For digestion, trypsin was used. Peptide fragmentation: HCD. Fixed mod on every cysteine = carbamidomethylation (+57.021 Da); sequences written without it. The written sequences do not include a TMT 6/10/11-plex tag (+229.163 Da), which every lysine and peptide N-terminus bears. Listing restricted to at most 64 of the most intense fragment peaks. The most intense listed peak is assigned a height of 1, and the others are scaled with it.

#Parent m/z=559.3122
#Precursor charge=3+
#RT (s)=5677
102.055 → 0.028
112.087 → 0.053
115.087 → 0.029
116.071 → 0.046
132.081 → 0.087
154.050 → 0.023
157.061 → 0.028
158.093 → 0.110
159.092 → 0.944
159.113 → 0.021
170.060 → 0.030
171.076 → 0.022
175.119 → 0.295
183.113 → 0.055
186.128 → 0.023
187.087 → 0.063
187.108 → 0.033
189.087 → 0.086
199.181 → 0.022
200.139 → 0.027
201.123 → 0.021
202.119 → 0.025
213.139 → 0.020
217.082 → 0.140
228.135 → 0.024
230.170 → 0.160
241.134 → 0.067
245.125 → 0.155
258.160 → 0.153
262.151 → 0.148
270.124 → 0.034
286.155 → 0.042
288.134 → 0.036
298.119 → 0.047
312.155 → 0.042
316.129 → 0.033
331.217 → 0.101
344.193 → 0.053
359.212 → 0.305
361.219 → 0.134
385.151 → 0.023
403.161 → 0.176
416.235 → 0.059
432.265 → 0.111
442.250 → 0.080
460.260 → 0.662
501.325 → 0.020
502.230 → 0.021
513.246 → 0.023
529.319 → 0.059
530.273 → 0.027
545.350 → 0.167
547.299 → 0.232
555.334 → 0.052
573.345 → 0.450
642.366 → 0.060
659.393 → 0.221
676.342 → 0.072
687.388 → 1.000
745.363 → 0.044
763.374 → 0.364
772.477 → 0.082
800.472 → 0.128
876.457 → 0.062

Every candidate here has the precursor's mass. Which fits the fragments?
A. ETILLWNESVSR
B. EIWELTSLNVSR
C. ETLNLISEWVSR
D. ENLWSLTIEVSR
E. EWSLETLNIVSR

Option C: ETLNLISEWVSR. For the b and y ions, the match counts are 6 for A, 4 for B, 12 for C, 4 for D and 4 for E.

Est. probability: 0.99
Ion assignments:
| m/z | ion |
|---|---|
| 102.055 | imm E |
| 112.087 | imm R-NH3 |
| 158.093 | y(1)-NH3 |
| 159.092 | imm W |
| 159.113 | VS-CO internal |
| 175.119 | y(1) |
| 183.113 | IS-H2O internal |
| 187.108 | VS internal |
| 189.087 | SE-CO internal |
| 200.139 | LN-CO internal |
| 201.123 | IS internal |
| 217.082 | SE internal |
| 228.135 | LN internal |
| 230.170 | intact tag |
| 245.125 | y(2)-NH3 |
| 258.160 | WV-CO internal |
| 262.151 | y(2) |
| 286.155 | WV internal |
| 288.134 | EW-CO internal |
| 298.119 | EW-H2O internal |
| 316.129 | EW internal |
| 331.217 | a(1) |
| 344.193 | y(3)-NH3 |
| 359.212 | b(1) |
| 361.219 | y(3) |
| 385.151 | SEW-H2O internal |
| 403.161 | SEW internal |
| 432.265 | a(2) |
| 442.250 | b(2)-H2O |
| 460.260 | b(2) |
| 502.230 | SEWV internal |
| 530.273 | y(4)-NH3 |
| 545.350 | a(3) |
| 547.299 | y(4) |
| 555.334 | b(3)-H2O |
| 573.345 | b(3) |
| 659.393 | a(4) |
| 676.342 | y(5) |
| 687.388 | b(4) |
| 745.363 | y(6)-H2O |
| 763.374 | y(6) |
| 772.477 | a(5) |
| 800.472 | b(5) |
| 876.457 | y(7) |